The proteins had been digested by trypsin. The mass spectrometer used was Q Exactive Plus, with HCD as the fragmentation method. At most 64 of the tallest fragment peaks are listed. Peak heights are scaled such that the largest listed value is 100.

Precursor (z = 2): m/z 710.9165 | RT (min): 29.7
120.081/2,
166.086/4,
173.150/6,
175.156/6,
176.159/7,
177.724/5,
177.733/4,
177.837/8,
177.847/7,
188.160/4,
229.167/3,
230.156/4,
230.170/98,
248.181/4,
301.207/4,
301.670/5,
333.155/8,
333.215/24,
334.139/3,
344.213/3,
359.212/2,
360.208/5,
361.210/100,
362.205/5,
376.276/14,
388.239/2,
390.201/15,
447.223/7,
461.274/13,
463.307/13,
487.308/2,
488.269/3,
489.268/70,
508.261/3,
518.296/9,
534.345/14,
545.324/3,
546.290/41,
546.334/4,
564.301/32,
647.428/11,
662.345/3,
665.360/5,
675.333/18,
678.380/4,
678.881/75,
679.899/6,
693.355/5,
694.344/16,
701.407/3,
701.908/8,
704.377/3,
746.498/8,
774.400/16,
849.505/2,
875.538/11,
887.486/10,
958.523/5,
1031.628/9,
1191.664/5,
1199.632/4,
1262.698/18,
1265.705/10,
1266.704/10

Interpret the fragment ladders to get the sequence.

The neutral mass is 1419.818 Da for the 2+ precursor at m/z 710.9165.

The y series is read from the C-terminus and starts from water plus a proton (19.018):
y1 376.276: +357.258 = K(+229.16)
y2 463.307: +87.031 = S
y3 534.345: +71.038 = A
y4 647.428: +113.083 = L/I
y5 746.498: +99.070 = V
y6 875.538: +129.040 = E
y? 1031.628: +156.090 = perhaps R, or G + V (order unknown)
Gap between the last y ion and the whole peptide (MH+): 389.20 = C(+57.02) with the terminal +229.16

From the N-terminus, the b series, with one proton (1.007) as its origin:
b1 390.201: +389.194 = C(+57.02) with the terminal +229.16
b2 447.223: +57.022 = G
b3 546.290: +99.067 = V
b4 675.333: +129.043 = E
b5 774.400: +99.067 = V
b6 887.486: +113.086 = L/I
b7 958.523: +71.037 = A
End of the b ladder to MH+ - H2O: 444.29 = perhaps K(+229.16) + S (order unknown)

Match = [TMT6plex]-C[Carbamidomethyl]GVEVIASK[TMT6plex], mass (calc.) = 1419.816 Da. The ladders do not distinguish L from I.

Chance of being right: 99%
Peak assignments: y1 376.276, y2 463.307, y3 534.345, y4 647.428, y5 746.498, y6 875.538, y8 1031.628, b1 390.201, b2 447.223, b3 546.290, b4 675.333, b5 774.400, b6 887.486, b7 958.523, a1 362.205, a3 518.296, prec-H2O++ 701.908, whole tag 230.170